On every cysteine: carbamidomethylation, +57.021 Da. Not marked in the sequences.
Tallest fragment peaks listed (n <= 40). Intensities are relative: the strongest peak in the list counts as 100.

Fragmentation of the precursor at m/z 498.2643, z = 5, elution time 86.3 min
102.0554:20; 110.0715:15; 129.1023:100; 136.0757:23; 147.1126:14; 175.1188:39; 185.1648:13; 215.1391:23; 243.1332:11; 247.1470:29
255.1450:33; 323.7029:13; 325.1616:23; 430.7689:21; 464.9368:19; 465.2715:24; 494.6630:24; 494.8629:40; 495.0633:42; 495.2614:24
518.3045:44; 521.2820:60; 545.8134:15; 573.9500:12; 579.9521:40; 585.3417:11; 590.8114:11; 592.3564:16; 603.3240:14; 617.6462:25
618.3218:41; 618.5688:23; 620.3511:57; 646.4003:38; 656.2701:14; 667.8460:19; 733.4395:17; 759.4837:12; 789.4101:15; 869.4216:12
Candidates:
#1 QGRPVVICDKEDTETIKNTKR, near certain
Formula: C103H179N33O36S; Calculated mass: 2486.2911 Da; Mass error: -2.4 ppm; Explained intensity: 61%; Cleavages seen: 11 of 20; Source protein: Glutamine--fructose-6-phosphate aminotransferase [isomerizing] 1 (GFPT1, Q06210); Position in protein: 631-651; Observed mass: 2486.285 Da
Peaks accounted for: y1 = 175.1188, y4 = 518.3045, y5 = 646.4003, y5 2+ = 323.7029, y6 = 759.4837, y7 2+ = 430.7689, y9 2+ = 545.8134, y10 2+ = 603.3240, y11 2+ = 667.8460, y13 2+ = 789.4101, y14 2+ = 869.4216, y14 3+ = 579.9521, y15 3+ = 617.6462, b3-NH3 = 325.1616, b5-NH3 = 521.2820, b6-NH3 = 620.3511, b7-NH3 = 733.4395, precursor-H2O 5+ = 494.6630, precursor-NH3 5+ = 494.8629, int TI = 215.1391, immonium E = 102.0554, precursor-NH3 5+ M+1 = 495.0633, precursor-NH3 5+ M+2 = 495.2614

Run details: The sample comes from Homo sapiens. Recorded for this sample: material: cell line; strain: PEO1. The protease here was trypsin. Ions fragmented via HCD.